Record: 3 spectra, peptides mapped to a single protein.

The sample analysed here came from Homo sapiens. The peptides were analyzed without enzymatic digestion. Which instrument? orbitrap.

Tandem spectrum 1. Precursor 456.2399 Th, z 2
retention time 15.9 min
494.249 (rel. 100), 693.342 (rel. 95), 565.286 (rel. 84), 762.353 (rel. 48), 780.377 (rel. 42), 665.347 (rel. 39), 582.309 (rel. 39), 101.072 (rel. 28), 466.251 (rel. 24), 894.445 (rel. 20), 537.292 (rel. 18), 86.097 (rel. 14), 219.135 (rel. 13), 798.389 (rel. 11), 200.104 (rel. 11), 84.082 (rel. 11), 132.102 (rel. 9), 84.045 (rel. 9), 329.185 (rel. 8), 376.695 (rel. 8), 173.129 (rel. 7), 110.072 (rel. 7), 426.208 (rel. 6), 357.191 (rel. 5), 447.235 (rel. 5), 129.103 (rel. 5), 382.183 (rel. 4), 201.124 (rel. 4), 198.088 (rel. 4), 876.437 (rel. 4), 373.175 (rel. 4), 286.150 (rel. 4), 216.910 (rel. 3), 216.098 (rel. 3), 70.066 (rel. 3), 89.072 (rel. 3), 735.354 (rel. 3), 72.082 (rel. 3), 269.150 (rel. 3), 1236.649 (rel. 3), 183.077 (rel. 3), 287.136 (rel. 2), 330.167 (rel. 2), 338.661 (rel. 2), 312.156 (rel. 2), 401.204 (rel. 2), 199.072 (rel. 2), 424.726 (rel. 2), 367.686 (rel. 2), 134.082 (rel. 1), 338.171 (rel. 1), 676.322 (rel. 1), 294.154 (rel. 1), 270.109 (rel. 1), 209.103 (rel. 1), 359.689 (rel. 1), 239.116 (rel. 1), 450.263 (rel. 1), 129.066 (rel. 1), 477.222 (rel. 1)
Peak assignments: 132.102 y(1), 219.135 y(2), 286.150 b(2), 357.191 b(3), 494.249 b(4), 565.286 b(5), 693.342 b(6), 780.377 b(7), 201.124 y(2)-18, 329.185 y(3)-18, 330.167 y(3)-17, 401.204 y(4)-17, 477.222 b(4)-17, 239.116 b(4)-17(2+), 676.322 b(6)-17, 338.171 b(6)-18(2+), 338.661 b(6)-17(2+), 382.183 b(7)-17(2+), 466.251 a(4), 537.292 a(5), 665.347 a(6), 447.235 parent-18(2+), 198.088 internal QS-18, 200.104 internal AQ, 209.103 internal AH, 216.098 internal QS, 287.136 internal AQS, 84.045 imm. E-18, 86.097 imm. L/I, 101.072 imm. Q, 110.072 imm. H
Possible identities:
  REAHAQSI - 98%

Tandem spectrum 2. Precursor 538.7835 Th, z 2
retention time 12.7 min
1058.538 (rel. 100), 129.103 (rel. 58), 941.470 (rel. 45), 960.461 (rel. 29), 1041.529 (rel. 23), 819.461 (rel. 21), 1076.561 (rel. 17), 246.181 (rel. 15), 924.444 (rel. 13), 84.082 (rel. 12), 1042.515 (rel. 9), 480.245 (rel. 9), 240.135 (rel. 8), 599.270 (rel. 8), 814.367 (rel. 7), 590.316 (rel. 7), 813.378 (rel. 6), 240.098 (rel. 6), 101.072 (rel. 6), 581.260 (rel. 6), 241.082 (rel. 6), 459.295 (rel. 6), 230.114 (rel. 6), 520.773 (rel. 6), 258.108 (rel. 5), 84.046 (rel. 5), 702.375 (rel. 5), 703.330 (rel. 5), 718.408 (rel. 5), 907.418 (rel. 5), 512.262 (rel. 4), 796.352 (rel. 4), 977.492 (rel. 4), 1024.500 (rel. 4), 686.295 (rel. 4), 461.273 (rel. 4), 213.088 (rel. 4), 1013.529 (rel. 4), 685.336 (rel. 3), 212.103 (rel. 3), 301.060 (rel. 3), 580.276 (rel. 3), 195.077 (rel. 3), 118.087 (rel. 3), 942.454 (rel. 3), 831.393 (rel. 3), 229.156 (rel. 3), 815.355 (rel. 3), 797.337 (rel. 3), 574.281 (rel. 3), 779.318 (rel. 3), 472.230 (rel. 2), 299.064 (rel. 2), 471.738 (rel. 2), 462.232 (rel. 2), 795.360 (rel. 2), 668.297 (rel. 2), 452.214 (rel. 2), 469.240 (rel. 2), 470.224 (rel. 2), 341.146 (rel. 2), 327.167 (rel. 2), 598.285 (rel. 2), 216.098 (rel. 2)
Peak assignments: 118.087 y(1), 246.181 y(2), 461.273 y(4), 590.316 y(5), 718.408 y(6), 819.461 y(7), 258.108 b(2), 703.330 b(6), 831.393 b(7), 480.245 b(8)(2+), 229.156 y(2)-17, 240.098 b(2)-18, 241.082 b(2)-17, 341.146 b(3)-18, 469.240 b(4)-18, 470.224 b(4)-17, 598.285 b(5)-18, 599.270 b(5)-17, 686.295 b(6)-17, 813.378 b(7)-18, 814.367 b(7)-17, 941.470 b(8)-18, 942.454 b(8)-17, 471.738 b(8)-17(2+), 101.072 a(1), 230.114 a(2), 1076.561 parent, 84.046 imm. E-18, 84.082 imm. K-17
Possible identities:
  QETKESQKV - 99%

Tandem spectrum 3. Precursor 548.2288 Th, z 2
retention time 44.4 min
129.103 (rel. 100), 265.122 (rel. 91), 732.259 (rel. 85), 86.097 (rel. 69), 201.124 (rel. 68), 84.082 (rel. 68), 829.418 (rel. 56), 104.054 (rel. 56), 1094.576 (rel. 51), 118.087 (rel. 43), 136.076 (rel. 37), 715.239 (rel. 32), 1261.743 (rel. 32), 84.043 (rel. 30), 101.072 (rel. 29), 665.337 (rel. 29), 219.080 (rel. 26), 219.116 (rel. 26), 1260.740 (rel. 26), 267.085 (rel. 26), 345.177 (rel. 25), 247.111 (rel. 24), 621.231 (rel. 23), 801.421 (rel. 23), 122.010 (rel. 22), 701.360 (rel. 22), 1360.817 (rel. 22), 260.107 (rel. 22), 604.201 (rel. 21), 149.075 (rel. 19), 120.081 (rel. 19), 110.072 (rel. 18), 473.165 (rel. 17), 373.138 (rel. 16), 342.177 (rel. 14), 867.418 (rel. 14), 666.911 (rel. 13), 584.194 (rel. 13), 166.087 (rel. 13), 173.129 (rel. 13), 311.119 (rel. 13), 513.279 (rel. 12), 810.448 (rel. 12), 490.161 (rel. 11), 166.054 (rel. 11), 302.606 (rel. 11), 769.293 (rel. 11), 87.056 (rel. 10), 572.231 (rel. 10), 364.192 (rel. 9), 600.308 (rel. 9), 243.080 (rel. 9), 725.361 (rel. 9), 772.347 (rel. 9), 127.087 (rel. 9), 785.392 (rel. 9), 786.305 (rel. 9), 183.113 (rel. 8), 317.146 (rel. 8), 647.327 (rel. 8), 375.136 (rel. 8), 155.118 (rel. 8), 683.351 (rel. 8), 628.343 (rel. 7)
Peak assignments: 118.087 y(1), 265.122 y(2), 364.192 y(3), 260.107 b(2), 375.136 b(3), 490.161 b(4), 604.201 b(5), 732.259 b(6), 201.124 y(2)-64, 247.111 y(2)-18, 772.347 y(7)-64, 243.080 b(2)-17, 715.239 b(6)-17, 342.177 internal NQV, 473.165 internal QDDN, 84.043 imm. Q-17, 87.056 imm. N, 101.072 imm. Q, 104.054 imm. M
Possible identities:
  MQDDNQVM[Oxidation]V - 99%

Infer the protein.
DNA replication licensing factor MCM3 (MCM3, P25205).

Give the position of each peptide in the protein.
QETKESQKV (729-737), REAHAQSI (756-763), MQDDNQVMV (792-800).

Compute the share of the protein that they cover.
3%, that is 26 of 808 residues.